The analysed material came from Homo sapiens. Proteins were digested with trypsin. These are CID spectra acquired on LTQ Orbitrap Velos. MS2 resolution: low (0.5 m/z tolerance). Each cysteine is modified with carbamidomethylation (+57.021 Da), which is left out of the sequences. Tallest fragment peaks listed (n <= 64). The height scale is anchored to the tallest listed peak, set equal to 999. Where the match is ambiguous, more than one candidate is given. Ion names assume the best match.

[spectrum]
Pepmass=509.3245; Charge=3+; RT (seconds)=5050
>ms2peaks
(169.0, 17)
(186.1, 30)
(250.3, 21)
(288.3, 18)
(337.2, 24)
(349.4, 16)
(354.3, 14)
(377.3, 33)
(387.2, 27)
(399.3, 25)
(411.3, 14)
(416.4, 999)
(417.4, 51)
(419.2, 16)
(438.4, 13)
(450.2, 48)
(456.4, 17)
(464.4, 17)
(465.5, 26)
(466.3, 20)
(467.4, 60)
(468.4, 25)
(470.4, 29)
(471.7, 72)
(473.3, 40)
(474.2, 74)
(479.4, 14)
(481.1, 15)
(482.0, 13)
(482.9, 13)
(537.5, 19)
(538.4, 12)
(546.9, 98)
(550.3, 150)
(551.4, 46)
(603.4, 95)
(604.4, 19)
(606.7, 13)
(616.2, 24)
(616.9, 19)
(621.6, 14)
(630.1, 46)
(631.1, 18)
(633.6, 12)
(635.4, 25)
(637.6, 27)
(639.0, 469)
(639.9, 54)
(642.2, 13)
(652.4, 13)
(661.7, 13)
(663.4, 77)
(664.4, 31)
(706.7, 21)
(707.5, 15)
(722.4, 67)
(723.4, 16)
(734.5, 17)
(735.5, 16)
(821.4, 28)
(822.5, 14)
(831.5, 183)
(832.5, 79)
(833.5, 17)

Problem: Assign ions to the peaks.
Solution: 399.3 (y3 +TLR(+10)); 635.4 (y5 +HV); 722.4 (y6 +S); 821.4 (y7 +V); 546.9 (y10^2 +GTL); 603.4 (y11^2 +L); 639.0 (y12^2 +A); 250.3 (b2 +LK(+8)); 416.4 (b4-H2O); 473.3 (b5-H2O); 723.4 (y6 isotope); 822.5 (y7 isotope)

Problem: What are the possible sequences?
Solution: LK(+8)ALGTLVSHVTLR(+10), 0.99